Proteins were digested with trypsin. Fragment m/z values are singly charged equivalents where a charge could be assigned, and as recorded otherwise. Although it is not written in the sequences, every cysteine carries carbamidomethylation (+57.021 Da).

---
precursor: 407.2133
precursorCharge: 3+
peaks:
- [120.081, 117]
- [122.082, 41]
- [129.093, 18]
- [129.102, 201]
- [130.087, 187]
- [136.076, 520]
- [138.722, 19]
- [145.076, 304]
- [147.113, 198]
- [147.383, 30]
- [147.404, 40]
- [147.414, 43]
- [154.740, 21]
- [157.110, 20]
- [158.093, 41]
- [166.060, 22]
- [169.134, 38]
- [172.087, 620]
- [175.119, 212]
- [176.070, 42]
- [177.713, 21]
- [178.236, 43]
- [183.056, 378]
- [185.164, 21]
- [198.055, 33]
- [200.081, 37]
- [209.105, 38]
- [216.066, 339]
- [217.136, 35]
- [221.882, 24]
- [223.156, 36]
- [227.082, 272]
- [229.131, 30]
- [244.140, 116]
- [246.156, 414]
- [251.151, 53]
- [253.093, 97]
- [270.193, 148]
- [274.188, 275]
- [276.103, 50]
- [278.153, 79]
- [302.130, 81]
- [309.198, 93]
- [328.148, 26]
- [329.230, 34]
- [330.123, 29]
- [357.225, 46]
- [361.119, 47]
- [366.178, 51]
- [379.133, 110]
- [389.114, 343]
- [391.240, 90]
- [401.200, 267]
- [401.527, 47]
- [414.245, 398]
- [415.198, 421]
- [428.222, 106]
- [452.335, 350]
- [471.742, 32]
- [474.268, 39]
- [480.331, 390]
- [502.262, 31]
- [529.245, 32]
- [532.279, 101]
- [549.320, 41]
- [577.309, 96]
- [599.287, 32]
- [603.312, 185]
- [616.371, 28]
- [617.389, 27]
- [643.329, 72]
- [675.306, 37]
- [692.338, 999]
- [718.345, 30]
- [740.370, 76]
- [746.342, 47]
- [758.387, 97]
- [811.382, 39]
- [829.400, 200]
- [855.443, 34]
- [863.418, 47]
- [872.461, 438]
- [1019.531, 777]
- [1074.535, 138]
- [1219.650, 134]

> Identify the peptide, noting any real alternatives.
RSLGYDHLMK, 99%

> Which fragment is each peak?
129.102 -> y1-H2O, 130.087 -> y1-NH3, 136.076 -> Imm-Y, 147.113 -> y1, 244.140 -> b2, 278.153 -> y2, 329.230 -> a3, 357.225 -> b3, 366.178 -> internal DHL, 391.240 -> y3, 414.245 -> b4, 415.198 -> b7++, 471.742 -> b8++, 529.245 -> internal YDHL, 577.309 -> b5, 643.329 -> y5, 675.306 -> b6-NH3, 692.338 -> b6, 811.382 -> b7-H2O, 829.400 -> b7, 863.418 -> y7